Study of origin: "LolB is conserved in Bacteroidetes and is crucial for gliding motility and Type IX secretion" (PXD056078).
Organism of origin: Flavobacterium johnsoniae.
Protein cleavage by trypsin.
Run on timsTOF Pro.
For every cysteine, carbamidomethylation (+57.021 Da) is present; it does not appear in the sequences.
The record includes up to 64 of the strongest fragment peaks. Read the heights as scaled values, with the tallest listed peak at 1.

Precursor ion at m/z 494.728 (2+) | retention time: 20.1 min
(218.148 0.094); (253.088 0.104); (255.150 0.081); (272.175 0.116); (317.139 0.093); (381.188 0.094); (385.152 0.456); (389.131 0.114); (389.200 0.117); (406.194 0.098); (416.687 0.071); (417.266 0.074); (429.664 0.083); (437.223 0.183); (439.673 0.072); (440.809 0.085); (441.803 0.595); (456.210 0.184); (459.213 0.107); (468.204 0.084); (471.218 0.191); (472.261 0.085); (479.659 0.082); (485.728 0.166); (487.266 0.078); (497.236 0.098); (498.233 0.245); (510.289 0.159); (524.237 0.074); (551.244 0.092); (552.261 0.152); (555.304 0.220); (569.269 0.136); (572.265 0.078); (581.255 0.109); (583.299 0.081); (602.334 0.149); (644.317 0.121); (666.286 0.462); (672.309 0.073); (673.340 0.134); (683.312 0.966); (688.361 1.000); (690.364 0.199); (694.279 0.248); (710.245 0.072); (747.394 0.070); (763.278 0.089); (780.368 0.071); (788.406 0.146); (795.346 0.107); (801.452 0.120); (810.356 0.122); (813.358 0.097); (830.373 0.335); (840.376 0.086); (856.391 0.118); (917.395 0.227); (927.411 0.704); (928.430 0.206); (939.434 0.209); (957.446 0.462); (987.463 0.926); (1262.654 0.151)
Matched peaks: 385.152 is y3, 498.233 is y4, 569.269 is y5, 683.312 is y6, 830.373 is y7, 917.395 is y8, 459.213 is y8 2+, 856.391 is b8, 666.286 is y6-NH3, 813.358 is y7-NH3, 485.728 is parent-H2O 2+
Rank 1: ASFNALHDN (confidence 99%)
Molecular formula: C42H61N13O15; Calculated mass: 987.4410 Da; Explained intensity: 26%; Protein's organism: Flavobacterium johnsoniae; Precursor neutral mass: 987.441 Da